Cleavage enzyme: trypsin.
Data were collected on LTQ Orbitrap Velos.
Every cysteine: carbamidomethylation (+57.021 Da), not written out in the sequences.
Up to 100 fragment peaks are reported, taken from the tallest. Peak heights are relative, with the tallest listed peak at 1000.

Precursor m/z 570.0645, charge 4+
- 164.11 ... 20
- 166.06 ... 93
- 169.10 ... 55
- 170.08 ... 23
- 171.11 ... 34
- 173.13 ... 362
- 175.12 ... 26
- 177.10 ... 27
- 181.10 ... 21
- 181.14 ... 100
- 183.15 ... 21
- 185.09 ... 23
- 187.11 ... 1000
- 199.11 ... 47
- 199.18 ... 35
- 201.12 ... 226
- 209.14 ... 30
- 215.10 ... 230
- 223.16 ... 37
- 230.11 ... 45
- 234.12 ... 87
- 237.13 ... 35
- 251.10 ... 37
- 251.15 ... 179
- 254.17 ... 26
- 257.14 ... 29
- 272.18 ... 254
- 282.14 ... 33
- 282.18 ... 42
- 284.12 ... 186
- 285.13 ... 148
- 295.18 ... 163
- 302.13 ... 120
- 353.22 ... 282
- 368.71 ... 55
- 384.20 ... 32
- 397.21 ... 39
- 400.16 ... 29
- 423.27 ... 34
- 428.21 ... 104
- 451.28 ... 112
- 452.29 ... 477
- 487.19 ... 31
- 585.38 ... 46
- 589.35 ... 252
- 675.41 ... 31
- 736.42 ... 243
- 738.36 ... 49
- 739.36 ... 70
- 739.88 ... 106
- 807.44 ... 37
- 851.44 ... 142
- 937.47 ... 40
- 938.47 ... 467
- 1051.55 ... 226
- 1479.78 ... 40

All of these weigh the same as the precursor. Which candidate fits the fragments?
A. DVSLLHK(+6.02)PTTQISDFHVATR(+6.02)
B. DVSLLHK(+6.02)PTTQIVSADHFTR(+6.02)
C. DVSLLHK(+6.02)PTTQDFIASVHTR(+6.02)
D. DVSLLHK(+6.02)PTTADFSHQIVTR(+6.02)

The answer is A.

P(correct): 0.99
Annotated peaks: y1 +R(+6.02) at 181.14, y2 +T at 282.18, y3 +A at 353.22, y4 +V at 452.29, y5 +H at 589.35, y5++ at 295.18, y6 +F at 736.42, y6++ at 368.71, y7 +D at 851.44, y8 +S at 938.47, y9 +I at 1051.55, y13++ at 739.88, b2 +DV at 215.10, b3 +S at 302.13, y1-NH3 at 164.11, b3-H2O at 284.12, b4-H2O at 397.21, a2 at 187.11, internal-VA at 171.11, internal-SL-CO at 173.13, internal-PT-H2O at 181.10, internal-PT at 199.11, internal-SL at 201.12, internal-HV-CO at 209.14, internal-LH-CO at 223.16, internal-TQ at 230.11, internal-HV at 237.13, internal-LH at 251.15, internal-FH-CO at 257.14, internal-HK(+6.02) at 272.18, internal-FH at 285.13, internal-FHV at 384.20, internal-DFH at 400.16, internal-PTTQ at 428.21, internal-SDFH at 487.19